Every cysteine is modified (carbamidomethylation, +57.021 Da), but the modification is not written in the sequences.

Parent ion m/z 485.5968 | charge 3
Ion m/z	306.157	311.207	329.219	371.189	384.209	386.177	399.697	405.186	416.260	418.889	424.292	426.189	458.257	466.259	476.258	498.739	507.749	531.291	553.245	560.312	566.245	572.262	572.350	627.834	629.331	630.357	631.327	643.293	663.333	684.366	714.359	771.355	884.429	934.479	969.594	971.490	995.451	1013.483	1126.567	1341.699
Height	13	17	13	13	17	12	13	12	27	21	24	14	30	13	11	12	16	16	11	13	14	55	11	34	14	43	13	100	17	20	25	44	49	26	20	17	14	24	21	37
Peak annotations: {"643.29": "y5", "572.26": "y4", "884.43": "y7", "771.36": "y6", "1341.70": "y11", "627.83": "y10++", "458.26": "internal-SKLE", "424.29": "b4-H2O", "1013.48": "y8", "418.89": "y10+++", "1126.57": "y9", "311.21": "b3-H2O", "426.19": "y3-NH3", "371.19": "internal-ELQ", "329.22": "b3", "306.16": "y2", "386.18": "y6++", "498.74": "y8-NH3++"}
Peptide matches:
#1 LSKLELQAEHMR [near certain]
PTMs: none | Calculated mass: 1453.7711 Da | Intensity explained: 58% | Bonds covered: 9 of 11 | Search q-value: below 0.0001 | Residues the ladder does not order: E9-H10, M11-R12

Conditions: This sample is of Caulobacter vibrioides NA1000 origin. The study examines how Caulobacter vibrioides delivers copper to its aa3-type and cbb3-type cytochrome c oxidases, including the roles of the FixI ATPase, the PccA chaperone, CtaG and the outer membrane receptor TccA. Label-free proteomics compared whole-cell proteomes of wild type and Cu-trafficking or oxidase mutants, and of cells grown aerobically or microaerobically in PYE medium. Sample conditions: strain: NA1000; material: whole cells. Proteolytic enzyme: trypsin. Instrument = timsTOF Pro.